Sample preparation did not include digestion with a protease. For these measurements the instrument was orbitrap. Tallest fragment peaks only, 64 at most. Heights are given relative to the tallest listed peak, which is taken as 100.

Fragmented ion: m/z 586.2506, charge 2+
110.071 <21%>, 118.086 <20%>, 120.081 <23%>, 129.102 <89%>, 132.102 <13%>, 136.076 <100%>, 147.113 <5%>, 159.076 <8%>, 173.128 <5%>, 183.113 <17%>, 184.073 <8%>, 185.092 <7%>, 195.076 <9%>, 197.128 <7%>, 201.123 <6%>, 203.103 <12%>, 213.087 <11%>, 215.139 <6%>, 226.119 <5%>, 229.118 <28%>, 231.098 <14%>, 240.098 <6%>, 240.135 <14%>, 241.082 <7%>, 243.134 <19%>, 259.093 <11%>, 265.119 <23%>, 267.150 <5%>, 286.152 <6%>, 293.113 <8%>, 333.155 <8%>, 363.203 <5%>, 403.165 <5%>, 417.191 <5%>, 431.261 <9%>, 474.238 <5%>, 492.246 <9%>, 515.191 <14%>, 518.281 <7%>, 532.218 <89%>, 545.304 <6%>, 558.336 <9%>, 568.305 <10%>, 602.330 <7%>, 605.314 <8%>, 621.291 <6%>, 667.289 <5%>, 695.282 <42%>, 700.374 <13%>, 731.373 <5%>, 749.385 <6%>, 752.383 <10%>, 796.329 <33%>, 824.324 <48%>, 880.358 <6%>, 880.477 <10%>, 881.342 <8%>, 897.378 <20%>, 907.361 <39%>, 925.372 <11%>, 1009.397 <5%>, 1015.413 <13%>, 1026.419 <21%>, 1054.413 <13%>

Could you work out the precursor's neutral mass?
It comes to 1170.487 Da, via (m/z − 1.00728) × 2.

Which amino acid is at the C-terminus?
The residue is valine (V).

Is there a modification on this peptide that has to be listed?
No reportable modification.

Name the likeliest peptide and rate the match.
REMDYETEV - confident, 99%

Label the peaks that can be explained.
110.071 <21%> [?], 118.086 <20%> [y1], 120.081 <23%> [?], 129.102 <89%> [?], 132.102 <13%> [?], 136.076 <100%> [imm Y], 147.113 <5%> [?], 159.076 <8%> [?], 173.128 <5%> [?], 183.113 <17%> [?], 184.073 <8%> [?], 185.092 <7%> [?], 195.076 <9%> [?], 197.128 <7%> [?], 201.123 <6%> [?], 203.103 <12%> [ET-28 internal], 213.087 <11%> [ET-18 internal], 215.139 <6%> [?], 226.119 <5%> [?], 229.118 <28%> [y2-18], 231.098 <14%> [ET internal], 240.098 <6%> [?], 240.135 <14%> [?], 241.082 <7%> [?], 243.134 <19%> [?], 259.093 <11%> [?], 265.119 <23%> [?], 267.150 <5%> [?], 286.152 <6%> [b2], 293.113 <8%> [?], 333.155 <8%> [?], 363.203 <5%> [?], 403.165 <5%> [?], 417.191 <5%> [b3], 431.261 <9%> [?], 474.238 <5%> [?], 492.246 <9%> [?], 515.191 <14%> [b4-17], 518.281 <7%> [?], 532.218 <89%> [b4], 545.304 <6%> [?], 558.336 <9%> [?], 568.305 <10%> [?], 602.330 <7%> [?], 605.314 <8%> [?], 621.291 <6%> [?], 667.289 <5%> [a5], 695.282 <42%> [b5], 700.374 <13%> [?], 731.373 <5%> [?], 749.385 <6%> [?], 752.383 <10%> [?], 796.329 <33%> [a6], 824.324 <48%> [b6], 880.358 <6%> [?], 880.477 <10%> [?], 881.342 <8%> [?], 897.378 <20%> [a7], 907.361 <39%> [b7-18], 925.372 <11%> [b7], 1009.397 <5%> [?], 1015.413 <13%> [?], 1026.419 <21%> [a8], 1054.413 <13%> [b8]
Probable second peptide in the scan: YEKFSKEEL [z=2] - 132.102: y1; 293.113: b2; 518.281: y4; 605.314: y5; 752.383: y6; 880.477: y7